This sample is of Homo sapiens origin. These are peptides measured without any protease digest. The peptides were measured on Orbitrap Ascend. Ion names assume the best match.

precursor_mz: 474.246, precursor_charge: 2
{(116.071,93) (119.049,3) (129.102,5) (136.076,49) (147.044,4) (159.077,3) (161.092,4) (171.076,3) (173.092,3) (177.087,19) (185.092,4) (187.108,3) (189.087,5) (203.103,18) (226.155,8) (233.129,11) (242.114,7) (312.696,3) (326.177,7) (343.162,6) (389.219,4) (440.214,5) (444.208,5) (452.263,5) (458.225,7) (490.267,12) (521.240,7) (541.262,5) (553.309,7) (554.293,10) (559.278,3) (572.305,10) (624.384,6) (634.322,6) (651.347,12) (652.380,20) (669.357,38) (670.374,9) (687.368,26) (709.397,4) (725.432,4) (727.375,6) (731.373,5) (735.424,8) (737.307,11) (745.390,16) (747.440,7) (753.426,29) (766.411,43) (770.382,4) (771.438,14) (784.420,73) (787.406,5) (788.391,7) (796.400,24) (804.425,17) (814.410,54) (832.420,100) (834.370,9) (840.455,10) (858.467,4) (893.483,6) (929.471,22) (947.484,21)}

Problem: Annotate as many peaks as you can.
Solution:
mz,ion
832.420,b8
116.071,y1
784.420,y8
814.410,b8-H2O
136.076,immonium Y
766.411,y8-H2O
669.357,y7-H2O
687.368,y7
947.484,p
203.103,y2
804.425,a8
745.390,b7
490.267,b4
233.129,a2
226.155,int. PK
242.114,y3-H2O
458.225,y5
727.375,b7-H2O
343.162,y4-H2O
440.214,y5-H2O
541.262,y6-H2O
389.219,b3
185.092,y2-H2O
159.077,int. TG
559.278,y6

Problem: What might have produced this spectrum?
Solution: YPKTPTGSP, high, 99%

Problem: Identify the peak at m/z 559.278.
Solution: The peak at m/z 559.278 is assigned to y6, which represents the last 6 residues (TPTGSP), charge 1+.

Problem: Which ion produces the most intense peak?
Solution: m/z 832.420 is assigned as b8, that is, the first 8 residues (YPKTPTGS), charge 1+.

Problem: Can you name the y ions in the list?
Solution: y1, y2, y5, y6, y7 and y8.